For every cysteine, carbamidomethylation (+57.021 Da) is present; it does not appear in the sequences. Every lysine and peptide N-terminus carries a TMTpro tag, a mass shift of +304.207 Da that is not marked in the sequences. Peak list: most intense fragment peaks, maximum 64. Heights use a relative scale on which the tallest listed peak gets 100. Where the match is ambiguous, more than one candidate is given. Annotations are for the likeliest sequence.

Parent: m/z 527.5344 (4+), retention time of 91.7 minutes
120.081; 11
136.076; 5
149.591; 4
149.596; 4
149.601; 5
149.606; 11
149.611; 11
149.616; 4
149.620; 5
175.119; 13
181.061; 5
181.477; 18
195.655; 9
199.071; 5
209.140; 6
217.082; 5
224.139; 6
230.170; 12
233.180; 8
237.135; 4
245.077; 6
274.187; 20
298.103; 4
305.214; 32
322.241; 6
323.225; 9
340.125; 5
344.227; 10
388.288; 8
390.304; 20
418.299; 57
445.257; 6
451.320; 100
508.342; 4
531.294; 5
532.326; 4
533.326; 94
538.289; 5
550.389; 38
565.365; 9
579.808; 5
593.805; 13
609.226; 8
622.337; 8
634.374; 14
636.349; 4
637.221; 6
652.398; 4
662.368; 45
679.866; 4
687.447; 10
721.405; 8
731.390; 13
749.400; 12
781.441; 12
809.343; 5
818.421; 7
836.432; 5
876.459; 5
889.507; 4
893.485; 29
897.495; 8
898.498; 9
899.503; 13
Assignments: internal-ES-H2O = 199.07 | internal-HV-CO = 209.14 | internal-ES = 217.08 | internal-HV = 237.14 | internal-DE = 245.08 | intact tag = 305.21 | internal-SDH = 340.13 | y3++ = 344.23 | a1 = 390.30 | b1 = 418.30 | y5++ = 445.26 | y1 = 451.32 | b2 = 533.33 | y7++ = 538.29 | y2 = 550.39 | y8++ = 579.81 | a3 = 634.37 | y9++ = 636.35 | b3 = 662.37 | y10++ = 679.87 | y3 = 687.45 | a4 = 721.41 | b4-H2O = 731.39 | b4 = 749.40 | b5-H2O = 818.42 | b5 = 836.43 | y5 = 889.51
Putative IDs:
1) IDESSLT[Dehydrated]GESDHVK [85%]
Modified residues: dehydration on T7 | Calculated monoisotopic mass: 2106.1090 Da | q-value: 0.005 | Measured neutral mass: 2106.108 Da | Stretches of unproven order: G8-E9, S10-D11

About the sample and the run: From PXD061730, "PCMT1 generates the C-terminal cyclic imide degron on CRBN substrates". Species in the dataset: Homo sapiens and Mus musculus. Conditions of this sample: run type: fraction series; material: hippocampus; tmt channels: wild type and Crbn knockout mice (4 each); fraction: 14. For digestion, trypsin was used. Fragmentation was carried out by HCD, with Orbitrap Eclipse as the instrument.